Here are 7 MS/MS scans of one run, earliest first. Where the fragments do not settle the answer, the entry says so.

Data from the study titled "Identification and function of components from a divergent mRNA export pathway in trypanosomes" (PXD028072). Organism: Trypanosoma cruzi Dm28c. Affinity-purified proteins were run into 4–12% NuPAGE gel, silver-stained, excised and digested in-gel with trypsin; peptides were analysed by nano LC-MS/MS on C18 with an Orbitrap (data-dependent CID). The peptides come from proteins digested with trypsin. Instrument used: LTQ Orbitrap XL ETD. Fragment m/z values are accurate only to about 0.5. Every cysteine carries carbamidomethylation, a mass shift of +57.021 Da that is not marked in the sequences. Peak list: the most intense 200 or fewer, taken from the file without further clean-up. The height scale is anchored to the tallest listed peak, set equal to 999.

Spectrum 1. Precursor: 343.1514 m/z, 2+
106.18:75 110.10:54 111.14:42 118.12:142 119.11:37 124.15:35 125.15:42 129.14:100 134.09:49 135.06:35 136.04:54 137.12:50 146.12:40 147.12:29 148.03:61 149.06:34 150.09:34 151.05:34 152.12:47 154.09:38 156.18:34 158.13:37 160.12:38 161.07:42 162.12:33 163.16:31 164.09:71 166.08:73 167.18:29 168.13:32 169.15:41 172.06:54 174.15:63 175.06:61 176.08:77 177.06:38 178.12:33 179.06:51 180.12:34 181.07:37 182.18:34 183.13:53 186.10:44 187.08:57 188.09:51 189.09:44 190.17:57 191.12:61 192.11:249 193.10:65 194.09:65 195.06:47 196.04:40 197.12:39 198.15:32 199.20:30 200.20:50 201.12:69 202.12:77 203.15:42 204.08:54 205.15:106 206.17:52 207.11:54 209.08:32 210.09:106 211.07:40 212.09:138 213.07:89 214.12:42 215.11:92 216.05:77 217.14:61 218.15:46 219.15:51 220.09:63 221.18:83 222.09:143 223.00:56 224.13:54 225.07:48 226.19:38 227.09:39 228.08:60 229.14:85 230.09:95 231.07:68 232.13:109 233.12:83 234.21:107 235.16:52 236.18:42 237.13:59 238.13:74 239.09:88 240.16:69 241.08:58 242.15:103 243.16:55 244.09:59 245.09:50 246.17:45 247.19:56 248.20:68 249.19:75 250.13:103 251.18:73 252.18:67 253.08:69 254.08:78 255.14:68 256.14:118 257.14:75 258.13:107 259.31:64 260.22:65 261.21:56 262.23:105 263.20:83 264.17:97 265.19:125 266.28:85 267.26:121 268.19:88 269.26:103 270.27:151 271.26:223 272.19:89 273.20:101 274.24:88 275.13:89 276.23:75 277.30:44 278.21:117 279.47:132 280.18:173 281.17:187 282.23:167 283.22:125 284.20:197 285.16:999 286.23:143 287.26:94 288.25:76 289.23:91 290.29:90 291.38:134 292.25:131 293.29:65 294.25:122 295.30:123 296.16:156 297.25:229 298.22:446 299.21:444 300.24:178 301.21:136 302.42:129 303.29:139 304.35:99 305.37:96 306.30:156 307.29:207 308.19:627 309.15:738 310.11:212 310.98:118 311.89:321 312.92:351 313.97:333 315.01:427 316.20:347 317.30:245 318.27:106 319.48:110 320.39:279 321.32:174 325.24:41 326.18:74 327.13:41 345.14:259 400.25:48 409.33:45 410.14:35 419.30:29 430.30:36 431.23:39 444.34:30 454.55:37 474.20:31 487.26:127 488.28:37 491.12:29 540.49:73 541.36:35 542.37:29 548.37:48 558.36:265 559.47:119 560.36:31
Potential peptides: none found

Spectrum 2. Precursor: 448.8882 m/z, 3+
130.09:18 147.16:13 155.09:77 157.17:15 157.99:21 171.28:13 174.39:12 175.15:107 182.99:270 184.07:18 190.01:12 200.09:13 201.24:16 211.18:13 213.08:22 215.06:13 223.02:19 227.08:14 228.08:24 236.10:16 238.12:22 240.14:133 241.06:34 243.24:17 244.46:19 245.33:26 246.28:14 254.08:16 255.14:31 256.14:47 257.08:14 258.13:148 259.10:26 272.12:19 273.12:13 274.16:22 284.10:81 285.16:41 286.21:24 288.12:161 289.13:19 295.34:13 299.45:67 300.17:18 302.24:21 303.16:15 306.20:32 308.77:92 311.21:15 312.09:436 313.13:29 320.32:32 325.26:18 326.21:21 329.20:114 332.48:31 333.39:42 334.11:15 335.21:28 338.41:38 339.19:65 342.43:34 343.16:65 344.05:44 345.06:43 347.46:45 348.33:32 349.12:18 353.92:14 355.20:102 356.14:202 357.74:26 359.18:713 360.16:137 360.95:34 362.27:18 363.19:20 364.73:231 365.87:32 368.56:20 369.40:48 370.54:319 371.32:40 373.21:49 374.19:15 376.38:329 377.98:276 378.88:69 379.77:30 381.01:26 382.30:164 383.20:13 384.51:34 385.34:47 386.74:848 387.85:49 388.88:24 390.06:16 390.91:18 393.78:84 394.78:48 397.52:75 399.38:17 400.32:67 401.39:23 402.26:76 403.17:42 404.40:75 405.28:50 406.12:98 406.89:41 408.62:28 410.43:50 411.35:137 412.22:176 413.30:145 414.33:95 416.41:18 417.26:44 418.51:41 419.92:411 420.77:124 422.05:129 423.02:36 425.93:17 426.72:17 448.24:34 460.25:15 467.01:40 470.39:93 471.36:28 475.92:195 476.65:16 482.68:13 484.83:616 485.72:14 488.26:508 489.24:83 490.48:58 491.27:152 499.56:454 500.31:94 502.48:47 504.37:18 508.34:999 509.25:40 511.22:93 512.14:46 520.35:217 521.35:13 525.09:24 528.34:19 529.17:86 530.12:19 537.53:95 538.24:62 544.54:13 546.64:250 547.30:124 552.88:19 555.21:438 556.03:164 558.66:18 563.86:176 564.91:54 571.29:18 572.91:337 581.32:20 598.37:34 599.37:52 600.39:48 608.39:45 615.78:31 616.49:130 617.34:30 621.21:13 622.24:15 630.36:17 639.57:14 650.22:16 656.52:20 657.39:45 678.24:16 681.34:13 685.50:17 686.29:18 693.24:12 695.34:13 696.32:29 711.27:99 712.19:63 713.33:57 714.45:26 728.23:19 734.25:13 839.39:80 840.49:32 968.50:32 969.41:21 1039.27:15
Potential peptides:
* EAEQDRQEALR (prob. 0.98)
Mass error: -0.1 ppm
Peak assignments:
175.15 → y1
182.99 → b2-H2O
288.12 → y2
308.77 → y5²⁺
312.09 → b3-H2O
356.14 → b6-H2O²⁺
359.18 → y3
360.16 → y3 13C
382.30 → y9³⁺
386.74 → y6²⁺
406.12 → y10³⁺
484.83 → b8-H2O²⁺
488.26 → y4
489.24 → y4 13C
508.34 → y8²⁺
520.35 → b9-H2O²⁺
529.17 → b9²⁺
563.86 → y9-H2O²⁺
572.91 → y9²⁺
711.27 → b6-H2O

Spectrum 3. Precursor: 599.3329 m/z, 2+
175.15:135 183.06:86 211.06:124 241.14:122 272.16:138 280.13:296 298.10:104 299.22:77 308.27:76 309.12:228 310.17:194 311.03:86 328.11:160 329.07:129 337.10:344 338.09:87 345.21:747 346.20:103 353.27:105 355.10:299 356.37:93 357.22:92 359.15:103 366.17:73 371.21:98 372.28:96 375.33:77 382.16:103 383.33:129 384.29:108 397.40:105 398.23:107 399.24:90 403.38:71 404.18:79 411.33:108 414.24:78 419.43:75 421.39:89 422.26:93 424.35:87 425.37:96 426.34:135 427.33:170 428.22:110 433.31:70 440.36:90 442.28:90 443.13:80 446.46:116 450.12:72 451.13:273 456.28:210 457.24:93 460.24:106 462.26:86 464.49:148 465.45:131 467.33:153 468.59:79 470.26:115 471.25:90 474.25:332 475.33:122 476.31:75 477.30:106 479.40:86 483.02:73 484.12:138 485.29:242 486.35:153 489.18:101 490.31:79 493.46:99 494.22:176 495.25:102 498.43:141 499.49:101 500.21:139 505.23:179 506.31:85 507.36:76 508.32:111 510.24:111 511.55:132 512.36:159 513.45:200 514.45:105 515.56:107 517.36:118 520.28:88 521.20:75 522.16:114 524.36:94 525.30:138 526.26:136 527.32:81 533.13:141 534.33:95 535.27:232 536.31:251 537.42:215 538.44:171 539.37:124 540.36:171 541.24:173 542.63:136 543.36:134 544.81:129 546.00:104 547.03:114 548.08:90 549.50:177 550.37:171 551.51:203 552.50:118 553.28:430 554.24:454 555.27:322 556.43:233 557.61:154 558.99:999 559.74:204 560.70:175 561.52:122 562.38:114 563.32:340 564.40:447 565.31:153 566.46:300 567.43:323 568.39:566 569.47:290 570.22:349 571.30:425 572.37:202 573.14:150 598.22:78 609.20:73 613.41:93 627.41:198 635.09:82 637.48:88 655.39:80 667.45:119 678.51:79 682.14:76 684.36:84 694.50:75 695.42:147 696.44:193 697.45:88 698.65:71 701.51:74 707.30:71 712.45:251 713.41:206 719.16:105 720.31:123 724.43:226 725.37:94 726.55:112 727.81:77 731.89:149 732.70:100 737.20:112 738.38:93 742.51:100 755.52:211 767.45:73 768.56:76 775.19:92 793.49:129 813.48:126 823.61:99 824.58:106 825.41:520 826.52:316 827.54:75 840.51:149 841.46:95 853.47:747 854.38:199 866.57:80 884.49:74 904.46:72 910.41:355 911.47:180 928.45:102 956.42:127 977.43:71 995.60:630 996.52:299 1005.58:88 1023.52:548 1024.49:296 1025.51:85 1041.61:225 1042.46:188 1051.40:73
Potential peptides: unknown

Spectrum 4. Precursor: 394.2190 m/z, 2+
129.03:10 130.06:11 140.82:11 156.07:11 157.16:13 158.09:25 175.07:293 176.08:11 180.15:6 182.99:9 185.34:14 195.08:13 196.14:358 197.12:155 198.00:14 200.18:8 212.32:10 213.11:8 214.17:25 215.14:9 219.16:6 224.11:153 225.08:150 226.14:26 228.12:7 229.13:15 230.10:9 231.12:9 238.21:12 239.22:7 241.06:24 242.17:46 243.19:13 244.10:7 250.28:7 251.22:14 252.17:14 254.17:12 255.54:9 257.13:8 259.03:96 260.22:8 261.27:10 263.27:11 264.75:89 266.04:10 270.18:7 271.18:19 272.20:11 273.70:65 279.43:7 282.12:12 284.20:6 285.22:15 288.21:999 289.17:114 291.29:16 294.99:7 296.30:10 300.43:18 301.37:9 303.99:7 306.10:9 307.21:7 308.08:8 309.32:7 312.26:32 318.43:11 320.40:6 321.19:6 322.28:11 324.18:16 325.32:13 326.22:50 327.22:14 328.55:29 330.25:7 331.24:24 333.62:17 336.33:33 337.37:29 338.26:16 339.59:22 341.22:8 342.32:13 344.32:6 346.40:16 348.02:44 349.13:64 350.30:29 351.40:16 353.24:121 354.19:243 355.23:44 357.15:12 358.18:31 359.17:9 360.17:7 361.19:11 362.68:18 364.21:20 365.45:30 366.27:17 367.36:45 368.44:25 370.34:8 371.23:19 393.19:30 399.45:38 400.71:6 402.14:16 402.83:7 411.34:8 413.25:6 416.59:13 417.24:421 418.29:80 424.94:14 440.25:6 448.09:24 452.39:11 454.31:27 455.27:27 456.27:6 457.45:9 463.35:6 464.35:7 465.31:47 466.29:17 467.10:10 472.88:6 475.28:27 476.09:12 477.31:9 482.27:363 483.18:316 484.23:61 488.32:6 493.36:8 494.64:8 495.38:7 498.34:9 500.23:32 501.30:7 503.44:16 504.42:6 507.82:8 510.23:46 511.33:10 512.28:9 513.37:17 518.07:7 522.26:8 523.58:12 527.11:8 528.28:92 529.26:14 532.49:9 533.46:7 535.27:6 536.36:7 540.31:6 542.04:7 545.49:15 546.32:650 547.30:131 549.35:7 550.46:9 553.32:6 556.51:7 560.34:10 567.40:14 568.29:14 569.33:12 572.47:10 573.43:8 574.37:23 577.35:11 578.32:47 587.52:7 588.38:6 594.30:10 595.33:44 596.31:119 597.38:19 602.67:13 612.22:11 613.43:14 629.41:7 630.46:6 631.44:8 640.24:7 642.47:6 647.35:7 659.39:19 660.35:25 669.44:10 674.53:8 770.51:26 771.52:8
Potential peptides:
* GALEEIR (prob. 0.90)
Mass error: -0.2 ppm
Peak assignments:
158.09 → y1-NH3
175.07 → y1
214.17 → a3
224.11 → b3-H2O
242.17 → b3
264.75 → y4-H2O²⁺
288.21 → y2
353.24 → b4-H2O
417.24 → y3
418.29 → y3 13C
482.27 → b5-H2O
500.23 → b5
501.30 → b5 13C
528.28 → y4-H2O
529.26 → y4-H2O 13C
546.32 → y4
547.30 → y4 13C
595.33 → b6-H2O

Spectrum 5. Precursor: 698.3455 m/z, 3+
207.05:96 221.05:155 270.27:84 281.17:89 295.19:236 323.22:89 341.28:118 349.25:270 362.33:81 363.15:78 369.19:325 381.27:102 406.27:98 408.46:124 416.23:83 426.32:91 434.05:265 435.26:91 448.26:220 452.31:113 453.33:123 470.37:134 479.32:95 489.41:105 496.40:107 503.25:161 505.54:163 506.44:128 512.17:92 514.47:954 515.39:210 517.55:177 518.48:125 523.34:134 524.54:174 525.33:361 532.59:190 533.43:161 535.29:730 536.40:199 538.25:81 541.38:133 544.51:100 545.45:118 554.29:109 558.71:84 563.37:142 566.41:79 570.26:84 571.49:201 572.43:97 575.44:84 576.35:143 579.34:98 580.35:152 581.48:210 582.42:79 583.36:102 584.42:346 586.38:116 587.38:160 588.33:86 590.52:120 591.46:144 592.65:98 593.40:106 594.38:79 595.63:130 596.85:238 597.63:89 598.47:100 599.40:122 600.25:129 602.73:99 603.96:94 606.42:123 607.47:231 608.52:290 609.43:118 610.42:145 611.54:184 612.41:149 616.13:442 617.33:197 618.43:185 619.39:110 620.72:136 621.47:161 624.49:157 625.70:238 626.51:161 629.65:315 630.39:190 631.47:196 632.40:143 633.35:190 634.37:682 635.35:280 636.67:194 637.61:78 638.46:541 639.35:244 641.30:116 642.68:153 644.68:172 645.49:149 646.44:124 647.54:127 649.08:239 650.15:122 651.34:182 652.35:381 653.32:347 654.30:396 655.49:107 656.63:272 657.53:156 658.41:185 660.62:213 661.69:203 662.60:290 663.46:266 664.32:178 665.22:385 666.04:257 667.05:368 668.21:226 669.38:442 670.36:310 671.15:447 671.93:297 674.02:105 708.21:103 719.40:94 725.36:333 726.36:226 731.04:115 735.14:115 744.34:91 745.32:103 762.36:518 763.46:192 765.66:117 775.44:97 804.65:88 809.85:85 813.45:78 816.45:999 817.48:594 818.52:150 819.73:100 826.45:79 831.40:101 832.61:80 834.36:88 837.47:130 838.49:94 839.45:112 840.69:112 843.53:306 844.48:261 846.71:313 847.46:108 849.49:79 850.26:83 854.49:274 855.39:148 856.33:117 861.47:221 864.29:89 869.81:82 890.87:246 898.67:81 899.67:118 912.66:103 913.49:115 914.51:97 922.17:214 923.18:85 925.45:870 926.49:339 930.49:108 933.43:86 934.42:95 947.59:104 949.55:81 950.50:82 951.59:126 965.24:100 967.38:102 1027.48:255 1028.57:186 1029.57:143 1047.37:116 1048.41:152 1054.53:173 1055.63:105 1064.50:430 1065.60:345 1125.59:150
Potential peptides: not identified

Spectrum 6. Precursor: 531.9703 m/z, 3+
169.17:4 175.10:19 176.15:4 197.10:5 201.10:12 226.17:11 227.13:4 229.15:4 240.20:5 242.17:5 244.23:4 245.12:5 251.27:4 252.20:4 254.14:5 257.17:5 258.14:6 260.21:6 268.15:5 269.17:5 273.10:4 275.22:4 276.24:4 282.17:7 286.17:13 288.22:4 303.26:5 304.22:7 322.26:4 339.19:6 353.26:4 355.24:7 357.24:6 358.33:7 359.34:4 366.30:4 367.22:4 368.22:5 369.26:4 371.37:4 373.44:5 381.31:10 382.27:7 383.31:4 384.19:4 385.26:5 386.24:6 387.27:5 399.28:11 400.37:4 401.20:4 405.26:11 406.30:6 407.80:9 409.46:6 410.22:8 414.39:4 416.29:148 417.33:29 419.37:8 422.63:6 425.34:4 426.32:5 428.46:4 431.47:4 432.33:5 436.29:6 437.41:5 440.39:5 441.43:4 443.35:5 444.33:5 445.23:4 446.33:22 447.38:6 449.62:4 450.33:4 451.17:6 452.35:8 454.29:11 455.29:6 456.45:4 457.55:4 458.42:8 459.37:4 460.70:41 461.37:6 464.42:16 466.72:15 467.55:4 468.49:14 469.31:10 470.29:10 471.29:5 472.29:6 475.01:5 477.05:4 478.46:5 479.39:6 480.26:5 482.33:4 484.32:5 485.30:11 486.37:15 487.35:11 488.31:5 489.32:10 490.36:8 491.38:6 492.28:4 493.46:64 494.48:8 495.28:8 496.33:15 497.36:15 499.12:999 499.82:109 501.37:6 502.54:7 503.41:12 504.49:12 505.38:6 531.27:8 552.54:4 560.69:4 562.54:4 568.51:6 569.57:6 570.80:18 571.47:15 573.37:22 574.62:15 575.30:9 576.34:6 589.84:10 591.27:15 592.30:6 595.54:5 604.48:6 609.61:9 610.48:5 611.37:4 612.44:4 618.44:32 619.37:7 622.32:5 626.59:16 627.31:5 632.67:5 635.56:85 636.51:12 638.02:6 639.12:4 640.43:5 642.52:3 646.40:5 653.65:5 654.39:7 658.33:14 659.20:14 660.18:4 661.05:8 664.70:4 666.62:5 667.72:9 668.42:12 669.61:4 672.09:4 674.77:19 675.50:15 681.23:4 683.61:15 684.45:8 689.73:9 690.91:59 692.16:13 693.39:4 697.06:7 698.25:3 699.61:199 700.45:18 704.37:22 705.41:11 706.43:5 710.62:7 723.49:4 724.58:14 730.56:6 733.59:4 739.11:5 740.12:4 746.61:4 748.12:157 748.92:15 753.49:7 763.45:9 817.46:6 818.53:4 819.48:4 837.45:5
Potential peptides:
* VPQENVLRPDSVLK (prob. 0.98)
Mass error: +0.3 ppm
Peak assignments:
446.33 → y4
447.38 → y4 13C
499.12 → y13³⁺
618.44 → b11²⁺
635.56 → y11²⁺
699.61 → y12²⁺
748.12 → y13²⁺

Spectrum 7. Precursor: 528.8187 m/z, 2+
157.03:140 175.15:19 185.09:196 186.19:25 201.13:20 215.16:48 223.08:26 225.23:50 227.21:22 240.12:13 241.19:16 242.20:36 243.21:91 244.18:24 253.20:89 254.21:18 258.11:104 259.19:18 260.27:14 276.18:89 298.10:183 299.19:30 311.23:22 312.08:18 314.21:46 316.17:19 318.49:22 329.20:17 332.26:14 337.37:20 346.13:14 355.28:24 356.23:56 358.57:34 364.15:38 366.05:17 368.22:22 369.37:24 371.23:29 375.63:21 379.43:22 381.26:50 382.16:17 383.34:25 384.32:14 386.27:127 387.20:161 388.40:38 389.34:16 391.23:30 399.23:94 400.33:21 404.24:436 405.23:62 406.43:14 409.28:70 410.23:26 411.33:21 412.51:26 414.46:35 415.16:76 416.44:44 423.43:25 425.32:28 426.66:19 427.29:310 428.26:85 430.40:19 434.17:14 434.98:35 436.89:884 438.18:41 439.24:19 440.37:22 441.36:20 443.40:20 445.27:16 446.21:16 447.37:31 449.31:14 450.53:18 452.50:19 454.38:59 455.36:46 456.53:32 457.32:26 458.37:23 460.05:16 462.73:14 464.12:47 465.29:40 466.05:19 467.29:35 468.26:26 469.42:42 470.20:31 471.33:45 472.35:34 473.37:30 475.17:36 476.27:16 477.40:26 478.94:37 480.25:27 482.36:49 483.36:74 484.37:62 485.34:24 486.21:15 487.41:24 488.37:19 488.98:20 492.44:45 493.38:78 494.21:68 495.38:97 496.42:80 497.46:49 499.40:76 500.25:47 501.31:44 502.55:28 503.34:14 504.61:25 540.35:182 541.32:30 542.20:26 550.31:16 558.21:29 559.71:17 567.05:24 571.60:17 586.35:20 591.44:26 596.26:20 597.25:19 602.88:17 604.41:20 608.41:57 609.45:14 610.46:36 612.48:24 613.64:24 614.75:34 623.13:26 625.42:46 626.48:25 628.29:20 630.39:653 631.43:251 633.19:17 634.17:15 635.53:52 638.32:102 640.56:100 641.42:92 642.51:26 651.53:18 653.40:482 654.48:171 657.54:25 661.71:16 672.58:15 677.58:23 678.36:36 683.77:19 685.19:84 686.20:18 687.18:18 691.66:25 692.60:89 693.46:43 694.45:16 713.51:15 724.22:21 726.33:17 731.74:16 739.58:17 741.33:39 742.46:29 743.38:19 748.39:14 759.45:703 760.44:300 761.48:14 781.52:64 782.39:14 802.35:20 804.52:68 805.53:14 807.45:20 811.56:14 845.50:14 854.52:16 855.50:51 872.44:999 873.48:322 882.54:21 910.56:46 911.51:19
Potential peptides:
* ALLEILQEK (prob. 0.98)
Mass error: +0.2 ppm
Peak assignments:
157.03 → a2
185.09 → b2
258.11 → y2-H2O
276.18 → y2
298.10 → b3
386.27 → y3-H2O
387.20 → y3-NH3
388.40 → y3-NH3 13C
399.23 → a4
404.24 → y3
405.23 → y3 13C
409.28 → b4-H2O
410.23 → b4-H2O 13C
427.29 → b4
428.26 → b4 13C
436.89 → y7²⁺
540.35 → b5
541.32 → b5 13C
630.39 → y5
631.43 → y5 13C
653.40 → b6
654.48 → b6 13C
759.45 → y6
760.44 → y6 13C
781.52 → b7
782.39 → b7 13C
855.50 → y7-NH3
872.44 → y7
873.48 → y7 13C
910.56 → b8
911.51 → b8 13C